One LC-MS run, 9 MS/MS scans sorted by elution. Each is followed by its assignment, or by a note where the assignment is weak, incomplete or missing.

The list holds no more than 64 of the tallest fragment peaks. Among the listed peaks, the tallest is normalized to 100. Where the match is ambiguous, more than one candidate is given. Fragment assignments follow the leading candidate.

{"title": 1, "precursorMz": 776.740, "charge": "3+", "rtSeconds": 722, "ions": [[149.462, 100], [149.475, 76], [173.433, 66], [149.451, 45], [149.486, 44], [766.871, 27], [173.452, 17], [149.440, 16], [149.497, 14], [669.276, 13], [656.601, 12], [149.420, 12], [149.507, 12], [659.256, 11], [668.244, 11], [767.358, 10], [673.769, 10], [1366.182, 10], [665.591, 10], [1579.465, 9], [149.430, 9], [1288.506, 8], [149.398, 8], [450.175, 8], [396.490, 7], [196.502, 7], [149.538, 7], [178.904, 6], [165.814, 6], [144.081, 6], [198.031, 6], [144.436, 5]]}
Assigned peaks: none made
Sequence: unidentified
Measured neutral mass: 2327.198 Da

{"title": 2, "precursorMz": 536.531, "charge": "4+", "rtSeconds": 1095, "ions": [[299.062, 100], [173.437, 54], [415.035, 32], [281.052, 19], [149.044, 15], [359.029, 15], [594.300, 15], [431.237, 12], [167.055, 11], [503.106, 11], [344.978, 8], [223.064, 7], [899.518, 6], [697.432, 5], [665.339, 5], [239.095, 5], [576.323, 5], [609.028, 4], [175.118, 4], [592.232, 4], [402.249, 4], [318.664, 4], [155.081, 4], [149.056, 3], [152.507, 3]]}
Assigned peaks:
* 175.118 = y1 +R
* 431.237 = y4 +AGQ
* 594.300 = y5 +Y
* 665.339 = y6 +A
* 697.432 = b6
Sequence: IRSIQVHGENKDTAYAGQR
Posterior probability: 0.90
Molecular formula: C90H147N31O30; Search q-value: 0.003; Protein's organism: Clostridioides difficile; Measured neutral mass: 2142.095 Da

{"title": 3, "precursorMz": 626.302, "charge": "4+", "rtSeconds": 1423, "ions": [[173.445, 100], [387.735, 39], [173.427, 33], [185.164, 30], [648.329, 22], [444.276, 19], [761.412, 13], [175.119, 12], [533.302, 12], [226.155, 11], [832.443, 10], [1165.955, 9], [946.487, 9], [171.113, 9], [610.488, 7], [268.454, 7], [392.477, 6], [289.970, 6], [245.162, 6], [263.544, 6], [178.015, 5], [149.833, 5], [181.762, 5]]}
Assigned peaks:
* 175.119 = y1 +R
* 533.302 = y4 +ETK
* 648.329 = y5 +D
* 761.412 = y6 +I
* 832.443 = y7 +A
* 946.487 = y8 +N
* 185.164 = a2
Sequence: VIM[+15.9949]YADRITDSM[+15.9949]QNAIDETKR
Posterior probability: 0.90
Molecular formula: C103H172N30O38S2; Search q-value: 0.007; Protein's organism: Clostridioides difficile; Measured neutral mass: 2501.179 Da

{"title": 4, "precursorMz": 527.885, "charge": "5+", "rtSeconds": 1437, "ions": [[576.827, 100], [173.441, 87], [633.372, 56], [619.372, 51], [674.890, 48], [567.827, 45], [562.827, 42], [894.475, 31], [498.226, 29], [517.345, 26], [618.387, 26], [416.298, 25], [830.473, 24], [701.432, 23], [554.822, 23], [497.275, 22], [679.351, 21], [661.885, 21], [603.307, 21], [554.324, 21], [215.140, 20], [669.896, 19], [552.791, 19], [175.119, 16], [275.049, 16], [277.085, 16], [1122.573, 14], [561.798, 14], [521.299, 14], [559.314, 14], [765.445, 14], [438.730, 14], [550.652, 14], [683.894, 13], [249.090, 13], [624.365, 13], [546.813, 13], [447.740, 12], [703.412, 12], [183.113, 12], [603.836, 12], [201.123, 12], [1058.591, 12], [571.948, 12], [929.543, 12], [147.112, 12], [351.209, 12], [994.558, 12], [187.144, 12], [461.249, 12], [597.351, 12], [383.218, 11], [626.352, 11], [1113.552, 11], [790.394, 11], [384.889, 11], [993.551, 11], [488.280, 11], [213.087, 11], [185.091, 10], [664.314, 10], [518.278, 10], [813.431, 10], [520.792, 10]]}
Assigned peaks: none made
Sequence: unassigned
Measured neutral mass: 2634.389 Da

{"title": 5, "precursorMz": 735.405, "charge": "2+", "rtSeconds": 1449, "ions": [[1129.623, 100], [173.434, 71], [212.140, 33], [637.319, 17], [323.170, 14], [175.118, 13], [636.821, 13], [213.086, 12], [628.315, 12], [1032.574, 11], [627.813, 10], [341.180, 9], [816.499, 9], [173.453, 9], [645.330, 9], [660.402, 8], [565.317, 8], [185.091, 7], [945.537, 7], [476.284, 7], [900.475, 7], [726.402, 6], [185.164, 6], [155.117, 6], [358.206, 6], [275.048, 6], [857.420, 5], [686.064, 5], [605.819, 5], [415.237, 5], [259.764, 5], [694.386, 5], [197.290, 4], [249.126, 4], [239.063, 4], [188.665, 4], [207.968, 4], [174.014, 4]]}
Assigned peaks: none made
Sequence: unidentified
Measured neutral mass: 1468.795 Da

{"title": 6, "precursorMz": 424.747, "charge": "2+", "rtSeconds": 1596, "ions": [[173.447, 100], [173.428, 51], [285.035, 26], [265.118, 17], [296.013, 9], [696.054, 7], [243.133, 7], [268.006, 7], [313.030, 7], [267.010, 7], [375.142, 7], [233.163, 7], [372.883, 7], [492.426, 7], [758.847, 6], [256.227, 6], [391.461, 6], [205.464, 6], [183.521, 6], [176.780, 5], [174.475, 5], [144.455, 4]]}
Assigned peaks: none made
Sequence: not identified
Measured neutral mass: 847.479 Da

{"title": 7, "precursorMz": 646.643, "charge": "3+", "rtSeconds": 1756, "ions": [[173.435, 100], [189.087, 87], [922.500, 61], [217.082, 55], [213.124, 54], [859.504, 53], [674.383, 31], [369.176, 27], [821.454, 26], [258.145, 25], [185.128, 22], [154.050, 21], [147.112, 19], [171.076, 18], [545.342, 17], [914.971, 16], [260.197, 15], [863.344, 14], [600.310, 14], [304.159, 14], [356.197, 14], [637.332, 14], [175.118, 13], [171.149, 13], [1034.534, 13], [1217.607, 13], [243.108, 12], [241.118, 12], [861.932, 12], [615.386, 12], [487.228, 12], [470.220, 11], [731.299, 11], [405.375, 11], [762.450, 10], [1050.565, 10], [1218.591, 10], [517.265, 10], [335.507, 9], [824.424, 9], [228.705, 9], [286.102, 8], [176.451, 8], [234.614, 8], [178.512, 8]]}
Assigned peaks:
* 147.112 = y1 +K
* 260.197 = y2 +I
* 615.386 = y5 +NQL
* 762.450 = y6 +F
* 859.504 = y7 +P
* 1217.607 = y10 +DEN
* 217.082 = b2 +SE
* 600.310 = y10-H2O^2
* 286.102 = b3-H2O
* 189.087 = a2
* 487.228 = internal PFNQ
Sequence: SESSDSKDENPFNQLIK
Posterior probability: 0.90
Molecular formula: C81H128N22O33; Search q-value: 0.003; Protein's organism: Clostridioides difficile; Measured neutral mass: 1936.907 Da

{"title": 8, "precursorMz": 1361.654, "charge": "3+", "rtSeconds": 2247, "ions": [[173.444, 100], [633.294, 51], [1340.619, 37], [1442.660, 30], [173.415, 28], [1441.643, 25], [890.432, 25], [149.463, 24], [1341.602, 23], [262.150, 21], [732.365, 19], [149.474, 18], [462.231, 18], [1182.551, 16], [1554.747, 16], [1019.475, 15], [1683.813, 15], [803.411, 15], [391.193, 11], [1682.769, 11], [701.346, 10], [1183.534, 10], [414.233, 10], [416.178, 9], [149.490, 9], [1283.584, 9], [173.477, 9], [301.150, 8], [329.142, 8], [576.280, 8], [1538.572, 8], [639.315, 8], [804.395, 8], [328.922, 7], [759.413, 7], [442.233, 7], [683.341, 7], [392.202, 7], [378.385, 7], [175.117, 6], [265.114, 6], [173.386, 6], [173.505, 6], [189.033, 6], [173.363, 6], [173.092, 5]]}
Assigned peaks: none made
Sequence: no confident match
Measured neutral mass: 4081.940 Da

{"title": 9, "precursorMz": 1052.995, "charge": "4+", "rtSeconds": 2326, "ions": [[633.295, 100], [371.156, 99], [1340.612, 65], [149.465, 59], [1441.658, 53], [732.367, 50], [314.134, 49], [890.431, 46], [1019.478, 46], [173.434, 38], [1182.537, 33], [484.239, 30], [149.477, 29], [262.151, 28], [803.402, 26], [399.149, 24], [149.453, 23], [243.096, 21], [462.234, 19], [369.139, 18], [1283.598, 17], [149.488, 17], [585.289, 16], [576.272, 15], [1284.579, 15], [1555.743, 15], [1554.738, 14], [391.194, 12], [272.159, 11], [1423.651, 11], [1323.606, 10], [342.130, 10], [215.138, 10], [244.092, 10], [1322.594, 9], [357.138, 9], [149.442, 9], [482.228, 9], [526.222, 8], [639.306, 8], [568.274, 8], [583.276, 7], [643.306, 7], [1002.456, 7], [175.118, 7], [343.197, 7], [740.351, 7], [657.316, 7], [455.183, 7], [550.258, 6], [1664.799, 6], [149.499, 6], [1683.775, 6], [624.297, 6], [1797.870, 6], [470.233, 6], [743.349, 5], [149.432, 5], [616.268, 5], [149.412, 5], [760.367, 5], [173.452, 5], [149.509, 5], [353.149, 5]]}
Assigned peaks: none made
Sequence: no confident match
Measured neutral mass: 4207.951 Da

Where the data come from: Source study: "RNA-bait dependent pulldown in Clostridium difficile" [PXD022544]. The sample material stems from Clostridioides difficile 630. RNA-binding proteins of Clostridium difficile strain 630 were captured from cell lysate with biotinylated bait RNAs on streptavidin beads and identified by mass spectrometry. Bait RNAs coupled to adaptor-biotin streptavidin Dynabeads M-270; lysate applied, washed, eluted with LDS sample buffer; LC-MS/MS on Orbitrap Fusion. Sample conditions: strain: 630; material: cell lysate; extract: RNA-bait pull-down eluate (streptavidin beads). Proteolysis was carried out with trypsin. Spectra were acquired by HCD fragmentation; the instrument was Orbitrap Fusion.